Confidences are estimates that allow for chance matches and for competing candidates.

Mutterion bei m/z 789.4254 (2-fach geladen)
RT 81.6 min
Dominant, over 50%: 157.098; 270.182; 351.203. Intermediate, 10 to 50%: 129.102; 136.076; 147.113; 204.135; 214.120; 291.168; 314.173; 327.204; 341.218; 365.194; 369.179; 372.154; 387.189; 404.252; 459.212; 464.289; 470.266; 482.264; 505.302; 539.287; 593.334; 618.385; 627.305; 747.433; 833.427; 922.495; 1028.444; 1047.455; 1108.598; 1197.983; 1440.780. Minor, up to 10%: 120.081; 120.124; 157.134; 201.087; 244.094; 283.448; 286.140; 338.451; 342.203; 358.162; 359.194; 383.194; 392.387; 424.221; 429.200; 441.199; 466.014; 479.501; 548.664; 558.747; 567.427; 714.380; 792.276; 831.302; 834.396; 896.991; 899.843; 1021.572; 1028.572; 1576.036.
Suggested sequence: (carb)-LLAESVTEVEIFGK (99%)
Mods: carbamylation on the N-terminus
Calculated monoisotopic mass: 1576.8348 Da
Error: +0.9 ppm
Share of listed intensity explained: 51%
Bonds covered: 11 of 13
Organism: Homo sapiens
Order not shown by the fragments: T7-V9
Explained peaks:
b2	270.18
b1	157.10
y3	351.20
a1	129.10
b3	341.22
y8	922.50
y2	204.14
int. AESV	387.19
y5	593.33
b5-18	539.29
y1	147.11
b4	470.27
int. TEVE	459.21
y10	1108.60
y4	464.29
int. LAE	314.17
int. AE	201.09
y9	1021.57
int. EVE	358.16
int. VEI	342.20
imm(F)	120.08

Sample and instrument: Species: Homo sapiens. The peptides result from digestion with trypsin. Note that fragmentation was by HCD.